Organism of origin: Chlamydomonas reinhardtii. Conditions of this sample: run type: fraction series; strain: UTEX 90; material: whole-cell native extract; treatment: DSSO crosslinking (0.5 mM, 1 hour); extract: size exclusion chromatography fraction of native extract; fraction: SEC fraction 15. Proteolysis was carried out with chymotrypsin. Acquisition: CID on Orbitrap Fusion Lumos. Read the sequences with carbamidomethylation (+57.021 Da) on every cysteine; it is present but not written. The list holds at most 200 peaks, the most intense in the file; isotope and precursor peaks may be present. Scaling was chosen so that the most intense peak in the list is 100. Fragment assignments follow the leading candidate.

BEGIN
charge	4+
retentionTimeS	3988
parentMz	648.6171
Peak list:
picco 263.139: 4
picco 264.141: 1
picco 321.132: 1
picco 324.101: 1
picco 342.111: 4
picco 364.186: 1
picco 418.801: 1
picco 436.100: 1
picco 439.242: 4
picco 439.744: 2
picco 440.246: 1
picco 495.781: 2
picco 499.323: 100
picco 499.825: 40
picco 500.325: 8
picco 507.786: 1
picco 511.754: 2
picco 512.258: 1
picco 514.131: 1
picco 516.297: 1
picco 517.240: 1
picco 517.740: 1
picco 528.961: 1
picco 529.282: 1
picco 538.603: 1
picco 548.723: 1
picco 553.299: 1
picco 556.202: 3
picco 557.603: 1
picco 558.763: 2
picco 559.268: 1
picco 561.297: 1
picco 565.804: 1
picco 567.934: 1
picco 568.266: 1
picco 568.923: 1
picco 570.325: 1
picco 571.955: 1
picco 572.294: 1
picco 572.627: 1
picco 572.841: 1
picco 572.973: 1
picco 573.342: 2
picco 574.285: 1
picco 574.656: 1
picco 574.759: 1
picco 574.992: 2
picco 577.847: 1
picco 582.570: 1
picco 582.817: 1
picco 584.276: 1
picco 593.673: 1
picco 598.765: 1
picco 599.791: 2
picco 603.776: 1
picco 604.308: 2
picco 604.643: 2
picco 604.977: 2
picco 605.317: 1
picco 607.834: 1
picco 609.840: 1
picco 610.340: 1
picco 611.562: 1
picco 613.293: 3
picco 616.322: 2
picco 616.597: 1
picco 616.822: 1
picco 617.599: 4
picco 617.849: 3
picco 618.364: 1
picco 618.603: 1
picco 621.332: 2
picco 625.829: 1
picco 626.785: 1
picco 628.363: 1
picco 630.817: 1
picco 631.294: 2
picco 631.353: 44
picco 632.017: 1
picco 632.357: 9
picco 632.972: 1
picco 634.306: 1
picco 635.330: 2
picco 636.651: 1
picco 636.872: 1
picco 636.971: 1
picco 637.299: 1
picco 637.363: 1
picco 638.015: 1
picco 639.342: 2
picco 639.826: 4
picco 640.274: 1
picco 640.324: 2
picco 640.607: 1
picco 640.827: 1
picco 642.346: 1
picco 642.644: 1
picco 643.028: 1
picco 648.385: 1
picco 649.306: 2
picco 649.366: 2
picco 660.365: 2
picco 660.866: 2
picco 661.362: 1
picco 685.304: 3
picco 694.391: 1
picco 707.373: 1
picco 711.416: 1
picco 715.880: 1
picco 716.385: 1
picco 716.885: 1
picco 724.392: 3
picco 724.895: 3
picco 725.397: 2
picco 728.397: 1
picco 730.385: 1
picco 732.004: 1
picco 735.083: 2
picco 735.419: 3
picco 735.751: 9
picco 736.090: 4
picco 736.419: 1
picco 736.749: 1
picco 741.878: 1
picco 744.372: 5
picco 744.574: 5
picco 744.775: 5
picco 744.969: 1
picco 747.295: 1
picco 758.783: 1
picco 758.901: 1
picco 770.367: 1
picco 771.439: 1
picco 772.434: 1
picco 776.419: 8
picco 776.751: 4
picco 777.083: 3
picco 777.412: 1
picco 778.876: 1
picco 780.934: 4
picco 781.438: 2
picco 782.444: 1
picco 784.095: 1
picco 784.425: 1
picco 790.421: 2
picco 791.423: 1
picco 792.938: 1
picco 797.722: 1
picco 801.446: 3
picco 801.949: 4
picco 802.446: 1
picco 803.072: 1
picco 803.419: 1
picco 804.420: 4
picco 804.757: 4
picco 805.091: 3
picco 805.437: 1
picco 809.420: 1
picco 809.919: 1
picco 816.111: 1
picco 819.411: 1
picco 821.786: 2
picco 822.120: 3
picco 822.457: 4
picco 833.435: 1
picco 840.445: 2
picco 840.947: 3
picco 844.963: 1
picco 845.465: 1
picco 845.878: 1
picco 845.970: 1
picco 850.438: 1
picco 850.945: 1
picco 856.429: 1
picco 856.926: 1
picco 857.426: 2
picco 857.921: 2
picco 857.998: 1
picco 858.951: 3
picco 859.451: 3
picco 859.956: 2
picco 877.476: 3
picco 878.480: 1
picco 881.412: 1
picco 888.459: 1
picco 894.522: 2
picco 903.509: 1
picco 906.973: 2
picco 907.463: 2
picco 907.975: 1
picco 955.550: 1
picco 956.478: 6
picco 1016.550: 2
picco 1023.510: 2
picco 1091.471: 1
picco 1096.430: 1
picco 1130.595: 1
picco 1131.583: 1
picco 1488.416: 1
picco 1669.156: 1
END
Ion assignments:
m/z 439.242: y8^2
m/z 801.949: b14^2 M+1
m/z 822.457: y22^3 M+2
m/z 780.934: y14^2
m/z 724.895: y13^2 M+1
m/z 724.392: y13^2
m/z 877.476: y8
m/z 822.120: y22^3 M+1
m/z 801.446: b14^2
m/z 735.419: b13-NH3^2
m/z 495.781: y9^2
m/z 660.365: y12^2
m/z 781.438: y14^2 M+1
m/z 821.786: y22^3
m/z 725.397: y13^2 M+2
m/z 660.866: y12^2 M+1
m/z 439.744: y8^2 M+1
m/z 573.342: b10^2 M+1
m/z 553.299: y10^2
m/z 572.841: b10^2
m/z 636.872: b11^2
m/z 878.480: y8 M+1
m/z 802.446: b14^2 M+2
m/z 845.465: y15^2 M+1
m/z 507.786: b9-NH3^2
m/z 609.840: y11^2
m/z 516.297: b9^2
m/z 661.362: y12^2 M+2
m/z 857.998: b15^2
m/z 610.340: y11^2 M+1
m/z 715.880: y13-NH3^2
m/z 784.425: y21^3 M+1
m/z 845.970: y15^2 M+2
m/z 440.246: y8^2 M+2
m/z 784.095: y21^3
m/z 792.938: b14-NH3^2
m/z 716.885: y13-NH3^2 M+2
m/z 844.963: y15^2
m/z 716.385: y13-NH3^2 M+1
Top hit: KIVKDFTAQIQTLDIPGEVKKGY (90%)
Modifications: none
Chemical formula: C119H195N29O35
Calculated mass: 2590.4370 Da
Precursor mass error: +0.9 ppm
Share of listed intensity explained: 14%
Neutral mass: 2590.439 Da